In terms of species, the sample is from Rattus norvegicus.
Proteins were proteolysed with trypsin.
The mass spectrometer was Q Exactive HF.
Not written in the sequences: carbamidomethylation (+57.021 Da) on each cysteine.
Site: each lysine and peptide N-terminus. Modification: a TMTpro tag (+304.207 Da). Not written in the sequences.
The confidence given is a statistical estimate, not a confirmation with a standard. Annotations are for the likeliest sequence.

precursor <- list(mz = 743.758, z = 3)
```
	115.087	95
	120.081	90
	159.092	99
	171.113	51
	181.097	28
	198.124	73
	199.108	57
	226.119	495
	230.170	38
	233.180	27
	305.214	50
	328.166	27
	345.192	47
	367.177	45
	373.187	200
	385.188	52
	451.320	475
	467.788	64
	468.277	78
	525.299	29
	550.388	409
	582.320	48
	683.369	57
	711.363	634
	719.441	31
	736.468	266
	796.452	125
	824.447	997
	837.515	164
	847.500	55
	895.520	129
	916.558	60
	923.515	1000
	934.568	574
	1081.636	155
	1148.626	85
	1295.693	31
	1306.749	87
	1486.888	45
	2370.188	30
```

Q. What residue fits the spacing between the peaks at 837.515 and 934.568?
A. The separation is 97.053, consistent with proline (P) at residue mass 97.053.

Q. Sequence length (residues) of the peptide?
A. It contains 14 residues.

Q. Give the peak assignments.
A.
* 451.320 = y1
* 550.388 = y2
* 736.468 = y3
* 837.515 = y4
* 934.568 = y5
* 467.788 = y5²⁺
* 1081.636 = y6
* 1306.749 = y8
* 468.277 = b1
* 525.299 = b2
* 582.320 = b3
* 711.363 = b4
* 824.447 = b5
* 923.515 = b6
* 1148.626 = b8
* 1295.693 = b9
* 719.441 = y3-NH3
* 916.558 = y5-H2O
* 683.369 = a4
* 796.452 = a5
* 895.520 = a6
* 171.113 = internal PT-CO
* 181.097 = internal PT-H2O
* 198.124 = internal PQ-CO
* 199.108 = internal PT
* 226.119 = internal PQ
* 367.177 = internal PTW-H2O
* 373.187 = internal PQF
* 385.188 = internal PTW
* 120.081 = Imm-F
* 159.092 = Imm-W
* 305.214 = intact tag

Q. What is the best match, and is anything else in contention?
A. YGGELVPQFPTWVK
Reliability: 99%

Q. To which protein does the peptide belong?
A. Filamin B (Flnb, A0A0G2JXT8), residues 1208 to 1221.

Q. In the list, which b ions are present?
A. b1, b2, b3, b4, b5, b6, b8 and b9.